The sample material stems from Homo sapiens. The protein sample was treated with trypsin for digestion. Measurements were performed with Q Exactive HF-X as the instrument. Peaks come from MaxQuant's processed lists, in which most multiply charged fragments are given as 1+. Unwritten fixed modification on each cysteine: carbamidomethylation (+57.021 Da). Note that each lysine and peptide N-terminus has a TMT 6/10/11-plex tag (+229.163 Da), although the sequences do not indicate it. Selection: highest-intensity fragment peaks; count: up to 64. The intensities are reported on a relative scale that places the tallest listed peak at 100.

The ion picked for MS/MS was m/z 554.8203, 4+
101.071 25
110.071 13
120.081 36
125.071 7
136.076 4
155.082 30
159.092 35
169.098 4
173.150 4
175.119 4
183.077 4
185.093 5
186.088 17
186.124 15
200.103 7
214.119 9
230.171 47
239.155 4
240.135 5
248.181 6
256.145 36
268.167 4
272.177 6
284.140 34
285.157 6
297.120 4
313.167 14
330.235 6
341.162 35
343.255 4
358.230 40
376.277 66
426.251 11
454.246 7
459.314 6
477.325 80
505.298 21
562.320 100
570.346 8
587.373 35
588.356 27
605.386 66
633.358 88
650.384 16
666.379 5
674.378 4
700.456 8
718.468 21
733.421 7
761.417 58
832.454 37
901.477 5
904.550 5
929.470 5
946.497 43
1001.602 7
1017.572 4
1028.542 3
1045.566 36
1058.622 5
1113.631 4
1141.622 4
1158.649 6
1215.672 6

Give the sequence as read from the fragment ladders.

The neutral mass is 2215.252 Da for the 4+ precursor at m/z 554.8203.

y series, C-terminal residue first, counted from water plus a proton (19.018):
y1 376.277: +357.259 = K(+229.16)
y2 477.325: +101.048 = T
y3 605.386: +128.061 = Q
y4 718.468: +113.082 = L/I
y5 904.550: +186.082 = W
y6 1001.602: +97.052 = P
y7 1058.622: +57.020 = G
From the last y ion to the intact peptide (MH+): 1157.64 = a gap (residues unknown)

Reading the b ions from the N-terminus, with a proton (1.007) as the start:
b1 358.230: +357.223 = Q with the terminal +229.16
b2 505.298: +147.068 = F
b3 562.320: +57.022 = G
b4 633.358: +71.038 = A
b5 761.417: +128.059 = Q
b6 832.454: +71.037 = A
b7 946.497: +114.043 = N
b8 1045.566: +99.069 = V
b9 1158.649: +113.083 = L/I
b10 1215.672: +57.023 = G

The peptide QFGAQANVIGPWIQTK is the match, with a theoretical mass of 2215.252 Da. Telling L from I takes more than these masses.

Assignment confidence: high
What each peak is: Imm-Q at 101.071, Imm-F at 120.081, GP internal at 155.082, Imm-W at 159.092, AN internal at 186.088, NV-CO internal at 186.124, AQ internal at 200.103, NV internal at 214.119, whole tag at 230.171, PW-CO internal at 256.145, IGP internal at 268.167, PW internal at 284.140, ANV internal at 285.157, a1 at 330.235, GPW internal at 341.162, b1 at 358.230, y1 at 376.277, IGPW internal at 454.246, y2-H2O at 459.314, y2 at 477.325, b2 at 505.298, b3 at 562.320, y3-H2O at 587.373, y3-NH3 at 588.356, y3 at 605.386, b4 at 633.358, y4-H2O at 700.456, y4 at 718.468, a5 at 733.421, b5 at 761.417, b6 at 832.454, y5 at 904.550, b7-NH3 at 929.470, b7 at 946.497, y6 at 1001.602, a8 at 1017.572, b8-NH3 at 1028.542, b8 at 1045.566, y7 at 1058.622, b9-NH3 at 1141.622, b9 at 1158.649, b10 at 1215.672